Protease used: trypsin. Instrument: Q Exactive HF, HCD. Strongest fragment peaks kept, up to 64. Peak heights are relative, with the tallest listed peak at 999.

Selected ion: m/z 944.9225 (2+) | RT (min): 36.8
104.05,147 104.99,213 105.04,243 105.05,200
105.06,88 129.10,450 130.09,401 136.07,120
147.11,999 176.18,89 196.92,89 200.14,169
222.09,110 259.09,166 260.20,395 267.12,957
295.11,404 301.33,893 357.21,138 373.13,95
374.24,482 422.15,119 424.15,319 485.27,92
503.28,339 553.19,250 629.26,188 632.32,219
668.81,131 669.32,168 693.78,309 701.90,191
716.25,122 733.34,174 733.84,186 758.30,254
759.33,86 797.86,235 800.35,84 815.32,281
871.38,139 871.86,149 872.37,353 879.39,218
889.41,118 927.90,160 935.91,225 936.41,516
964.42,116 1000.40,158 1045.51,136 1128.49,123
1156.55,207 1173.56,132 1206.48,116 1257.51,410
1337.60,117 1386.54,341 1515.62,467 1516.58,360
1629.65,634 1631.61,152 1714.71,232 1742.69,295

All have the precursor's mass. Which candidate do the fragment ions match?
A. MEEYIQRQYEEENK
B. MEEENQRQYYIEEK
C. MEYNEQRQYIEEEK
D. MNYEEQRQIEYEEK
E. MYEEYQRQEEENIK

Answer: E
Per candidate, the matched b and y ions number 4 for A, 3 for B, 5 for C, 3 for D and 25 for E.

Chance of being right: 99%
Peak annotations: 104.05 (imm. M); 129.10 (y1-H2O); 130.09 (y1-NH3); 136.07 (imm. Y); 147.11 (y1); 259.09 (internal EE); 260.20 (y2); 267.12 (a2); 295.11 (b2); 357.21 (y3-NH3); 373.13 (internal EEN); 374.24 (y3); 422.15 (internal YEE); 424.15 (b3); 485.27 (y4-H2O); 503.28 (y4); 553.19 (b4); 629.26 (b9++); 632.32 (y5); 693.78 (b10++); 716.25 (b5); 733.34 (y11++); 733.84 (y11++ iso1); 758.30 (b11++); 797.86 (y12++); 815.32 (b12++); 871.86 (b13++); 879.39 (y13++); 889.41 (y7); 935.91 (precursor-H2O++); 936.41 (precursor-NH3++); 1000.40 (b7); 1045.51 (y8); 1128.49 (b8); 1156.55 (y9-NH3); 1173.56 (y9); 1257.51 (b9); 1386.54 (b10); 1515.62 (b11); 1629.65 (b12); 1742.69 (b13)